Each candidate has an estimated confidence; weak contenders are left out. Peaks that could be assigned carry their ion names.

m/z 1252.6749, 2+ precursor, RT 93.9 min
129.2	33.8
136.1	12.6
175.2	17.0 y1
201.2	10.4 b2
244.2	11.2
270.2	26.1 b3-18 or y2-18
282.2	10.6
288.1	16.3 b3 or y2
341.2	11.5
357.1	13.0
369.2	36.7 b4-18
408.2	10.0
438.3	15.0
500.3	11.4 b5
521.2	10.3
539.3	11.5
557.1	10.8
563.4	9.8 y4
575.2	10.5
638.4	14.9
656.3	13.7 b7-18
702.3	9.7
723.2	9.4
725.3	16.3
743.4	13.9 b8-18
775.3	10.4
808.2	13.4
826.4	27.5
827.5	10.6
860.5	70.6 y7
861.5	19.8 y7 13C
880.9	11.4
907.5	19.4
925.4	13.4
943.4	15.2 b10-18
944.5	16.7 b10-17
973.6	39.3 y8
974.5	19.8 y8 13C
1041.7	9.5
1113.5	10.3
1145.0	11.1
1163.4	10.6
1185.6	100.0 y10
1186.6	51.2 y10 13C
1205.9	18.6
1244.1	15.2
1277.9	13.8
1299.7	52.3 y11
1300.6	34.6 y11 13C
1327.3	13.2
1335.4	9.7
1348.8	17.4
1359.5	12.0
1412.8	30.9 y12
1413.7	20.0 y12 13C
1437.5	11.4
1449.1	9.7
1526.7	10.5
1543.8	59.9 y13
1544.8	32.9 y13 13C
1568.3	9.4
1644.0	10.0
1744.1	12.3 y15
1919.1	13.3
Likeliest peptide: SLSVLSSSTVMINPDIPEAFKLR, 0.98
Theoretical neutral mass: 2503.3356 Da
Precursor mass error: -0.1 ppm
Observed mass: 2503.335 Da
Order not shown by the fragments: S1-L2, S3-L5, T9-V10, P14-D15, P17-A19, F20-L22

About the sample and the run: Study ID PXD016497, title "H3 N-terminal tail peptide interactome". The sample analysed here came from Xenopus laevis. Experimental condition: material: egg extract; extract: biotinylated H3.3 N-terminal tail peptide pull-down, streptavidin beads. The proteins had been digested by trypsin. The spectra come from Orbitrap Fusion, and fragmentation was by HCD. Fragment tolerance: 0.5 m/z.